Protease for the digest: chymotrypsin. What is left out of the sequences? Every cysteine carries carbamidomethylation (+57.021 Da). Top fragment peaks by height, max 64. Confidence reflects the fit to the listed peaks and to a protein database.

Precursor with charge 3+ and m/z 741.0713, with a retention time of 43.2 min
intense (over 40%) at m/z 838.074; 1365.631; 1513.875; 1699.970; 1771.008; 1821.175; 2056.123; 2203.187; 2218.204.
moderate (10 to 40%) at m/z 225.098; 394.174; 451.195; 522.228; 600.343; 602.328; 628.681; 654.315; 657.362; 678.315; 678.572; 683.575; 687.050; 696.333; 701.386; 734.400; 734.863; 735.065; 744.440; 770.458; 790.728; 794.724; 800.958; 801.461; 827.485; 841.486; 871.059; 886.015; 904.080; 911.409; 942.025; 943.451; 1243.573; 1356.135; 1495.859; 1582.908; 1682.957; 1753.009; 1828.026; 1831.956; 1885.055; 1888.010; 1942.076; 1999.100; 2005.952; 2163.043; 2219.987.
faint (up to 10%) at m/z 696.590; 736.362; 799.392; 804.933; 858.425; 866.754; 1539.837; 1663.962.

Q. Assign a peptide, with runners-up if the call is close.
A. GSRSLVGLGGTKSISISVAGGGGGF - very high, 99%

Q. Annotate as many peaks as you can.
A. {"y5": 394.174, "y6": 451.195, "y7": 522.228, "b6": 600.343, "b7": 657.362, "prec-H2O+++": 735.065, "b8": 770.458, "b17++": 800.958, "b17++ M+1": 801.461, "b9": 827.485, "b18-H2O++": 841.486, "b19++": 886.015, "b16-H2O": 1495.859, "b16": 1513.875, "b17-H2O": 1582.908, "b18-NH3": 1682.957, "b18": 1699.970, "b19-H2O": 1753.009, "b19": 1771.008, "b20": 1828.026, "b21": 1885.055, "b22": 1942.076, "b23": 1999.100, "b24": 2056.123}